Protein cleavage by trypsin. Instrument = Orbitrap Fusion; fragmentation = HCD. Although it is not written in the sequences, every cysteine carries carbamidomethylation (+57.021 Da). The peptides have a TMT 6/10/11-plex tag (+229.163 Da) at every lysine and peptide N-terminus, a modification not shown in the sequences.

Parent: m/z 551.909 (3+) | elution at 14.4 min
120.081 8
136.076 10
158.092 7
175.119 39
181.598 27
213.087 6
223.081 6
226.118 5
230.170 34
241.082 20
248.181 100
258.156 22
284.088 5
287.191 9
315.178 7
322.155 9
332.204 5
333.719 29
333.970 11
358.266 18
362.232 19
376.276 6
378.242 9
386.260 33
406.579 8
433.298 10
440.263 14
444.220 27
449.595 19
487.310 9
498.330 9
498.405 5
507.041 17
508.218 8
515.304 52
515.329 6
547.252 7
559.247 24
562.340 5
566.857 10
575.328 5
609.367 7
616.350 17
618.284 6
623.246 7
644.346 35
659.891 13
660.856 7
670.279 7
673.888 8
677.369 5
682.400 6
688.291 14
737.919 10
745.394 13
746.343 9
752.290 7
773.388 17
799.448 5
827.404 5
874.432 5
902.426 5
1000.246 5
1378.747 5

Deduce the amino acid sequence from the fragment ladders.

The 3+ precursor ion, m/z 551.909, has neutral mass 1652.705 Da.

y ladder as read from the C-terminus, with water plus a proton (19.018) as the base:
y1 175.119: +156.101 = R
y2 322.155: +147.036 = M(+15.99)
y? 508.218: +186.063 = a gap that could be W, or A + D, or E + G
y? 623.246: +115.028 = D
y? 752.290: +129.044 = E
Taking the last y ion from MH+ leaves 901.42 = residues left unassigned

The b series is read from the N-terminus and starts from a proton (1.007):
b1 287.191: +286.184 = G with the terminal +229.16
b2 386.260: +99.069 = V
b3 515.304: +129.044 = E
b4 644.346: +129.042 = E
b5 773.388: +129.042 = E
b6 902.426: +129.038 = E

From these steps alone: GVEEEEED<186.063>M[+15.9949]R.

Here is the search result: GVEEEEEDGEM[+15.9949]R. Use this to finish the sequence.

186.063 Da is GE, whose residues add up to 186.064.
Total: 1652.704 Da calculated, 1652.705 Da from the precursor.

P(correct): 0.99
Fragment ions: 515.304 [b3], 175.119 [y1], 644.346 [b4], 230.170 [tag ion], 386.260 [b2], 444.220 [y4-CH4SO], 559.247 [y5-CH4SO], 258.156 [y2-CH4SO], 358.266 [a2], 773.388 [b5], 616.350 [a4], 688.291 [y6-CH4SO], 745.394 [a5], 487.310 [a3], 287.191 [b1], 322.155 [y2], 508.218 [y4], 752.290 [y6], 158.092 [y1-NH3], 623.246 [y5], 874.432 [a6], 902.426 [b6]